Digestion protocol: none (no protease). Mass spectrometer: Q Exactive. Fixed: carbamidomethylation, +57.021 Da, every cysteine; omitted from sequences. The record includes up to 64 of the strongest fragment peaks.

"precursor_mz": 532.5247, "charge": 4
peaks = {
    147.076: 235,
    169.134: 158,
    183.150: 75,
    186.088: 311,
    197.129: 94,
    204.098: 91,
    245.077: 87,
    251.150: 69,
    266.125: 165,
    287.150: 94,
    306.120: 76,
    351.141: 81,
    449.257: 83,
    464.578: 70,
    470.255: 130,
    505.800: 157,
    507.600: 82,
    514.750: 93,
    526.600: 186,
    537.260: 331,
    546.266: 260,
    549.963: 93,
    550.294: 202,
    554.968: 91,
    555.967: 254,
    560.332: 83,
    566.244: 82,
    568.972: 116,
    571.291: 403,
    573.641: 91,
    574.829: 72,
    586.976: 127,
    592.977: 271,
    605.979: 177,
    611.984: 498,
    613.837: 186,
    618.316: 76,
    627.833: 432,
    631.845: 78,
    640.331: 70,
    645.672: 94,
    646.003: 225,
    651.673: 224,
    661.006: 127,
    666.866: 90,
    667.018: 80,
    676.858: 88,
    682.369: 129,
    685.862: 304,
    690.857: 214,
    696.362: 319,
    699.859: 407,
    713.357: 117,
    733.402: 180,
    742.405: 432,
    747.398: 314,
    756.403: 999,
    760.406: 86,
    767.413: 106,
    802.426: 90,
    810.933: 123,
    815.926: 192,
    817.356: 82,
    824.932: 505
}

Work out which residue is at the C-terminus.
Q (glutamine).

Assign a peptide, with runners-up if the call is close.
- EKEDRRYNPPIIHQGFQ	confident

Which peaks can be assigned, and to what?
147.08 [y1], 470.26 [y8++], 546.27 [b8++], 699.86 [b11++], 756.40 [b12++], 824.93 [b13++], 550.29 [b13+++], 592.98 [b14+++], 611.98 [b15+++], 661.01 [b16+++], 537.26 [b8-H2O++], 690.86 [b11-H2O++], 747.40 [b12-H2O++], 815.93 [b13-H2O++]

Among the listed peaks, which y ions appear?
y1 and y8.

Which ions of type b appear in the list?
b8, b11, b12, b13, b14, b15 and b16.

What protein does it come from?
C-C motif chemokine 6 (Ccl6, P27784, Mus musculus), residues 28 to 44.

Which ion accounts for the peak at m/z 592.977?
At m/z 592.977: b14+++, corresponding to the first 14 residues (EKEDRRYNPPIIHQ), charge 3+.